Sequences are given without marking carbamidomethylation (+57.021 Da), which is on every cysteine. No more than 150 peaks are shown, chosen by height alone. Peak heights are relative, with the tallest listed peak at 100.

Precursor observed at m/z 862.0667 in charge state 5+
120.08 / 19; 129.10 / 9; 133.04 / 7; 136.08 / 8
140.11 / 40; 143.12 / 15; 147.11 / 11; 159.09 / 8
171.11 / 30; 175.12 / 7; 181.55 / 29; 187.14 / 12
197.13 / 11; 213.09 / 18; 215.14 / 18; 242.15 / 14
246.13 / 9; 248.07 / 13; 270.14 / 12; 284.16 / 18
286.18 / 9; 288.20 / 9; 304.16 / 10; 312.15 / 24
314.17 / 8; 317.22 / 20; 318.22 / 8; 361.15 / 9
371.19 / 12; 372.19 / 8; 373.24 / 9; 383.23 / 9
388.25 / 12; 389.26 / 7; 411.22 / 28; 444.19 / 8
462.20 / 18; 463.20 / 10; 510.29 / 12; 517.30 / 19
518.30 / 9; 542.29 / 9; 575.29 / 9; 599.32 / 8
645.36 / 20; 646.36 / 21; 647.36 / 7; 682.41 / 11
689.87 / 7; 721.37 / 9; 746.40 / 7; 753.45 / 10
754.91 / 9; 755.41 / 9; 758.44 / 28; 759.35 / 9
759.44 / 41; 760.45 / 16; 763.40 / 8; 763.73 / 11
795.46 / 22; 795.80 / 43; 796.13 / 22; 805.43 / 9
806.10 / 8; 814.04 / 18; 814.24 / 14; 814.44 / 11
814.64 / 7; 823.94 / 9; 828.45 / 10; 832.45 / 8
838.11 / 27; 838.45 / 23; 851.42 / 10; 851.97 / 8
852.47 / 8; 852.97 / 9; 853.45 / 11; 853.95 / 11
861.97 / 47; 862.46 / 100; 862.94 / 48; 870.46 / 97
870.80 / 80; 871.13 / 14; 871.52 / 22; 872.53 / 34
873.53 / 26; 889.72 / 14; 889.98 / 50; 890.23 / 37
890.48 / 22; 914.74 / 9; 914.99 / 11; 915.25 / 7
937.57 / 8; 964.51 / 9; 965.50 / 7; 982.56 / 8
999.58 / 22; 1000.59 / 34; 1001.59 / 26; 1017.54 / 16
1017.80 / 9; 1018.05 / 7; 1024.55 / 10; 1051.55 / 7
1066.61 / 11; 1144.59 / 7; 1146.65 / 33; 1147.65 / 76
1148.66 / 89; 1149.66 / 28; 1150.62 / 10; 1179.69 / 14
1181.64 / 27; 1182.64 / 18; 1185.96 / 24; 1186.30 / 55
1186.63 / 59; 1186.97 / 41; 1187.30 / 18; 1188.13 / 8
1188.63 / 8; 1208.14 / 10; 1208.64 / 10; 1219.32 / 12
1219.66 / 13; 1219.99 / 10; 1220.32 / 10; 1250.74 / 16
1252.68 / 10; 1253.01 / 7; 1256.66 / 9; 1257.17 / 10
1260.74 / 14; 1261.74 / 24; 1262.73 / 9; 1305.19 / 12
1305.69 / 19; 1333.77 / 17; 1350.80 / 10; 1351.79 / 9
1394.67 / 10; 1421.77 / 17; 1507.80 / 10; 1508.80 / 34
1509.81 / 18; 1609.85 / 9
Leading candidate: VAAPDVVVPTLDTVRHEALLYTWLAEHKPLVLCGPPGSGK
Confidence: 60%
Precursor neutral mass: 4305.297 Da
Explained peaks:
mz,ion
1186.63,y32+++ 2nd isotope
1186.30,y32+++ isotope
1186.97,y32+++ 3rd isotope
171.11,b2
758.44,b15-H2O++
1181.64,y12
1185.96,y32+++
646.36,y13-H2O++
1182.64,y12 isotope
1421.77,b26-H2O++
143.12,a2
242.15,b3
147.11,y1
759.35,y8
823.94,y16++
129.10,y1-H2O
542.29,y6
964.51,y18-H2O++
136.08,immonium Y
599.32,y7
159.09,immonium W
133.04,immonium C(cam)
Probable second peptide in the scan: ITSCIFQLLQEAGIK [z=2] - b2 215.14, y3 317.22, y4 388.25, b4 462.20, y5 517.30, b5 575.29, y6 645.36, y8 871.52, y9 999.58, y10 1146.65

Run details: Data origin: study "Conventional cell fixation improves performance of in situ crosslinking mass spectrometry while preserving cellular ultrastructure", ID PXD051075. Species listed for the study: Escherichia coli and Homo sapiens. The sample: strain: A549; material: cells; treatment: 4% formaldehyde fixation; dose: 1 mM labeling reagent; time: 30 min labeling; medium: Ham's F-12K with 10% FBS. Protease: trypsin. These are HCD spectra acquired on Orbitrap Eclipse.